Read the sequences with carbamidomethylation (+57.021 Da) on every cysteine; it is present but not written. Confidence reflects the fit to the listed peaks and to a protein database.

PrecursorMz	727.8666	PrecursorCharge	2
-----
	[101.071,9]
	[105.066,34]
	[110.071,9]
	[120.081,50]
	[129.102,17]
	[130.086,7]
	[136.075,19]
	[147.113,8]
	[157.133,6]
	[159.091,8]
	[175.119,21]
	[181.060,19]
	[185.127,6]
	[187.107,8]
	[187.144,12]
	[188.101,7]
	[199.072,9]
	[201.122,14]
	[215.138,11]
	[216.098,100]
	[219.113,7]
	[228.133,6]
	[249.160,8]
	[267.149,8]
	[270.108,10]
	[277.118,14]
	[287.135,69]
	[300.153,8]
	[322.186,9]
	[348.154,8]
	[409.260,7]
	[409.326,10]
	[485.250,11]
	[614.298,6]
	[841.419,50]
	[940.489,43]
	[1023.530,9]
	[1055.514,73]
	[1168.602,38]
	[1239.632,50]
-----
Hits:
1) SQALDVLNEYFR - 99%
Formula: C65H99N17O21; Calculated mass: 1453.7201 Da; Mass error: -1.0 ppm; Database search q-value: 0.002; Precursor neutral mass: 1453.719 Da; Termini: one end was not made by the enzyme; Residues the ladder does not order: S1-Q2, L7-N8
Ion assignments: y1+ = 175.119, y2+ = 322.186, y3+ = 485.250, y4+ = 614.298, y6+ = 841.419, y7+ = 940.489, y8+ = 1055.514, y9+ = 1168.602, y10+ = 1239.632, b2+ = 216.098, b3+ = 287.135, b2-NH3+ = 199.072, b3-NH3+ = 270.108, a2+ = 188.101, AL-CO internal = 157.133, AL internal = 185.127, LN internal = 228.133, ALD internal = 300.153, immonium Q = 101.071, immonium F = 120.081, immonium Y = 136.075

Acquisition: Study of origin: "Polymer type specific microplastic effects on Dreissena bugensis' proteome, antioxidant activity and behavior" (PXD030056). Source organism: Dreissena rostriformis bugensis. Sample details: material: digestive gland. Proteolytic enzyme: trypsin. MS instrument: Q Exactive HF-X.